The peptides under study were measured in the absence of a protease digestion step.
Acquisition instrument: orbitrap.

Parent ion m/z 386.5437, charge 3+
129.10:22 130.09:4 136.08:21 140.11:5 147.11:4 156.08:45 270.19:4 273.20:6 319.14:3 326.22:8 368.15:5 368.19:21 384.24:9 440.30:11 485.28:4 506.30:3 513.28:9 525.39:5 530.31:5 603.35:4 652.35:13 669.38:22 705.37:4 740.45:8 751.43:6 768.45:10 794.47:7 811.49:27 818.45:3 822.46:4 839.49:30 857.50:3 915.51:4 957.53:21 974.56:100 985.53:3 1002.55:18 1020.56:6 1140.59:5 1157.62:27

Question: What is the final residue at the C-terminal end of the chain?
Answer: Histidine, written H.

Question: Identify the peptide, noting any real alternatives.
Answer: RLNERVAYH
Assignment confidence: almost certain, 99%
Competing matches: none

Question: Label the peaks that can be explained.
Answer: 136.08 -> Y immonium | 156.08 -> y1 | 270.19 -> b2 | 319.14 -> y2 | 384.24 -> b3 | 485.28 -> a4 | 513.28 -> b4 | 652.35 -> b5-NH3 | 669.38 -> b5 | 740.45 -> a6 | 751.43 -> b6-NH3 | 768.45 -> b6 | 811.49 -> a7 | 822.46 -> b7-NH3 | 839.49 -> b7 | 974.56 -> a8 | 985.53 -> b8-NH3 | 1002.55 -> b8 | 1157.62 -> parent